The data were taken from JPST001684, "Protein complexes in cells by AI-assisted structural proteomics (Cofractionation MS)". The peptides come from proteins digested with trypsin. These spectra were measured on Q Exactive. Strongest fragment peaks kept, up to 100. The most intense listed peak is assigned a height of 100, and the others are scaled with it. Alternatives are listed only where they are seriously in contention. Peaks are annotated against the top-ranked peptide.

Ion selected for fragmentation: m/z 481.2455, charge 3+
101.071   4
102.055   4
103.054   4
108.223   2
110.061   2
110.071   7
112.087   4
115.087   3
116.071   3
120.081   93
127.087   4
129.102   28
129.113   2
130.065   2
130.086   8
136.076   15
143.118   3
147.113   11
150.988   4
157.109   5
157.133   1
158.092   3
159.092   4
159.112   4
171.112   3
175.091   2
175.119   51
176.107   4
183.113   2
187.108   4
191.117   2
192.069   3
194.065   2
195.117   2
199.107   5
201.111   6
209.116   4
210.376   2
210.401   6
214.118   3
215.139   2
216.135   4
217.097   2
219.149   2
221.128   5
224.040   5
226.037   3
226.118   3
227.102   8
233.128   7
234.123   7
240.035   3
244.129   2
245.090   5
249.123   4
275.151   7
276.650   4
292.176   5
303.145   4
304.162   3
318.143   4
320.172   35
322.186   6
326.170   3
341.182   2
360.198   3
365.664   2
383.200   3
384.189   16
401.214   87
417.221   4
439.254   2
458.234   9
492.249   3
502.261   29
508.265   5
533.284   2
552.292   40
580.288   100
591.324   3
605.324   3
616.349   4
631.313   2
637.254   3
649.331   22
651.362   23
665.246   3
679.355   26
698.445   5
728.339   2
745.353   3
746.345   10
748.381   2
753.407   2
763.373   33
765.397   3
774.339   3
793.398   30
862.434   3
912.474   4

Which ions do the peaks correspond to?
{"E immonium": 102.055, "R-NH3 immonium": 112.087, "F immonium": 120.081, "a1": 129.113, "Y immonium": 136.076, "y1-H2O": 157.109, "y1-NH3": 158.092, "internal TP-CO": 171.112, "y1": 175.119, "internal TP": 199.107, "y3++": 201.111, "b3++": 209.116, "internal VN": 214.118, "internal FT-CO": 221.128, "internal PE": 227.102, "internal FT": 249.123, "a2": 292.176, "b2-NH3": 303.145, "y2": 304.162, "b2": 320.172, "y3-H2O": 383.200, "y3-NH3": 384.189, "y3": 401.214, "b3": 417.221, "y4": 502.261, "a4": 552.292, "b4": 580.288, "y5-H2O": 631.313, "y5": 649.331, "a5": 651.362, "b5": 679.355, "y6-NH3": 746.345, "y6": 763.373, "b6": 793.398, "y7": 862.434}

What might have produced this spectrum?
{"RYPYVNFTPER": "99%"}

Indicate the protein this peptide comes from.
Uncharacterized ABC transporter ATP-binding protein YkpA (ykpA, O31716), residues 303 to 313.

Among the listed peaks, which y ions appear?
y1, y2, y3, y4, y5, y6 and y7.